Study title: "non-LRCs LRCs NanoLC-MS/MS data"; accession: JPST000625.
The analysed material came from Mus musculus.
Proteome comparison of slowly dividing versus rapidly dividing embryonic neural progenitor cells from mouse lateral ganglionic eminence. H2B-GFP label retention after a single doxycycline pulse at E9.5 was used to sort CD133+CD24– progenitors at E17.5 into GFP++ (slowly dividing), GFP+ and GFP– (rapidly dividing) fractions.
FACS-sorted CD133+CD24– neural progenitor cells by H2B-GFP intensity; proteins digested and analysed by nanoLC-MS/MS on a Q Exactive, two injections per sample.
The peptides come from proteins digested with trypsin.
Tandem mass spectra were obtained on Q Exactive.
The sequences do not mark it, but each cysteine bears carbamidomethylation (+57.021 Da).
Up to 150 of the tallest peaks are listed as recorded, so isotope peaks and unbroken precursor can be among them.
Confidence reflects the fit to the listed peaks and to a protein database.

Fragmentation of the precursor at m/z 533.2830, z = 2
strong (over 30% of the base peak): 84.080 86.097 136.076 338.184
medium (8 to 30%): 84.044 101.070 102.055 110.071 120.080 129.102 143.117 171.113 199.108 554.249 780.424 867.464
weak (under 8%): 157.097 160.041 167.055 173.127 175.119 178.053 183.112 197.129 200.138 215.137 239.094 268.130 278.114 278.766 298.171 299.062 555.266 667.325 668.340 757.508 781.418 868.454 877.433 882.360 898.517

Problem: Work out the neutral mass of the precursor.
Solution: 1064.551 Da [(m/z − 1.00728) × 2].

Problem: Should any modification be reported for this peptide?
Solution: None to report.

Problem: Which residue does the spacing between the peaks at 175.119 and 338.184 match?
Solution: They sit 163.065 apart, and that matches tyrosine (Y) (residue mass 163.063).

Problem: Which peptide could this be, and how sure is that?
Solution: {"TPSLITDYR": "99%"}

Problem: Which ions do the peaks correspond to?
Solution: 175.119 = y1, 338.184 = y2, 554.249 = y4, 780.424 = y6, 867.464 = y7, 199.108 = b2, 268.130 = b3-H2O, 171.113 = a2, 197.129 = int. IT-H2O, 215.137 = int. IT, 86.097 = imm(L/I), 136.076 = imm(Y)

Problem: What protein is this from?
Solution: DNA topoisomerase 2-alpha (Top2a, Q01320), residues 949 to 957.

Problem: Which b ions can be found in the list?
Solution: b2.